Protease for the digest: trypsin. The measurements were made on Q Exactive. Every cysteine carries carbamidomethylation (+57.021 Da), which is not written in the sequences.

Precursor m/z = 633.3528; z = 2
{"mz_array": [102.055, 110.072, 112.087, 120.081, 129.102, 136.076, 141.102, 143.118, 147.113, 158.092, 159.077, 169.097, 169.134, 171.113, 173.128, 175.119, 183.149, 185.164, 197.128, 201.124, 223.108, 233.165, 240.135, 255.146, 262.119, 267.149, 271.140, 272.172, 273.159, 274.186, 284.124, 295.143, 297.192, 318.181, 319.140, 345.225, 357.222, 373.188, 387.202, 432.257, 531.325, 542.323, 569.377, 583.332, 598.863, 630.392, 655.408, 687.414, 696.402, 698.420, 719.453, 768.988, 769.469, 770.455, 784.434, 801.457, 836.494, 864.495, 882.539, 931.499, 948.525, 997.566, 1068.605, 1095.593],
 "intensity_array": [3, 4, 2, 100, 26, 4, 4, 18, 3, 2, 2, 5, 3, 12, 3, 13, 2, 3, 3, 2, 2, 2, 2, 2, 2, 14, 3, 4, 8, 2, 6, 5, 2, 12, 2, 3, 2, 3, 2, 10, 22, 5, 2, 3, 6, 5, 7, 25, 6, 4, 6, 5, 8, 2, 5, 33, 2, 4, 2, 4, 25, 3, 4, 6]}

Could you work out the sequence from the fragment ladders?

The precursor's neutral mass is 1264.691 Da, given m/z 633.3528 and charge 2+.

Here is the y series, read from the C-terminus and starting from water plus a proton (19.018):
y1 175.119: +156.101 = R
y2 274.186: +99.067 = V
y3 345.225: +71.039 = A
y4 432.257: +87.032 = S
y5 531.325: +99.068 = V
y6 630.392: +99.067 = V
y7 687.414: +57.022 = G
y8 801.457: +114.043 = N
y9 948.525: +147.068 = F
y10 1095.593: +147.068 = F
Last y ion to whole peptide (MH+): 170.11 = maybe A + V, or G + L/I; order not shown

The b ions, taken from the N-terminus, build up from a proton (1.007):
b2 171.113: +170.106 = maybe A + V, or G + L/I; order not shown
b3 318.181: +147.068 = F

The steps fix [gap 170.106]FFNGVVSAVR, where a mass stands for residues that they leave open.

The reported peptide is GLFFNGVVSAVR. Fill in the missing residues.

170.106 = GL (calculated 170.106)
The whole peptide comes to 1264.693 Da, against 1264.691 measured.

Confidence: 99%
What each peak is: immonium R-NH3 (112.087); immonium F (120.081); a(2) (143.118); y(1)-NH3 (158.092); int SA (159.077); b(2) (171.113); y(1) (175.119); int FN (262.119); int FF-CO (267.149); int NGV (271.140); y(2) (274.186); int FF (295.143); b(3) (318.181); int FNG (319.140); y(3) (345.225); y(4) (432.257); y(5) (531.325); y(6) (630.392); y(7) (687.414); y(8)-NH3 (784.434); y(8) (801.457); y(9)-NH3 (931.499); y(9) (948.525); y(10) (1095.593)